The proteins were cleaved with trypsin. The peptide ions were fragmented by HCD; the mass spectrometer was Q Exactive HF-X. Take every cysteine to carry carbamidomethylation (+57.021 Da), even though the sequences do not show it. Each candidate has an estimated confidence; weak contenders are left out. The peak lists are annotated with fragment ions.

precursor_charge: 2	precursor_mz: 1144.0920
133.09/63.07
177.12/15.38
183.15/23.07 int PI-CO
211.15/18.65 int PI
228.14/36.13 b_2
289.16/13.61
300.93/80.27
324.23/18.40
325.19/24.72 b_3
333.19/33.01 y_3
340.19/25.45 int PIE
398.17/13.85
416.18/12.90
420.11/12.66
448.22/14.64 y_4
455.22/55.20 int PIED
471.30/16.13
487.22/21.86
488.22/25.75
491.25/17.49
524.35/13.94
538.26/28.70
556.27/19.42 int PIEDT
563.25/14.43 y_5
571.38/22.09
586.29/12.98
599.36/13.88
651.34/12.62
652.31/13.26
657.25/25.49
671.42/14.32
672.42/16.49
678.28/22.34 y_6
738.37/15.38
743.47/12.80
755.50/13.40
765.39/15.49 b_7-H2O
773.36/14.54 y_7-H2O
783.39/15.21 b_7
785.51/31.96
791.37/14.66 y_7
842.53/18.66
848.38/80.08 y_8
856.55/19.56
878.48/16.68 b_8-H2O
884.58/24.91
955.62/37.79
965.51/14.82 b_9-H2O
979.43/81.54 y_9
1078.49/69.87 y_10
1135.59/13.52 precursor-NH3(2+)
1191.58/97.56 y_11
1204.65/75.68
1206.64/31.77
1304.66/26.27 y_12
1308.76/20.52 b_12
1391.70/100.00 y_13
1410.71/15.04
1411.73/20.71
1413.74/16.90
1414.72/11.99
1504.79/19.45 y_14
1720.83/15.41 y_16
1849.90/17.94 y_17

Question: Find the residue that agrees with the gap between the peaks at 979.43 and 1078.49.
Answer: A difference of 99.06 is observed; it matches valine (V), residue mass 99.07.

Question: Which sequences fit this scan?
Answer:
- INPIEDTISILVMGIDDDSAR, 0.99

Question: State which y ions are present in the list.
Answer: y3, y4, y5, y6, y7, y8, y9, y10, y11, y12, y13, y14, y16 and y17.

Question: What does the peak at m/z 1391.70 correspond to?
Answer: m/z 1391.70 is labelled y_13, which refers to the last 13 residues (SILVMGIDDDSAR), charge 1+.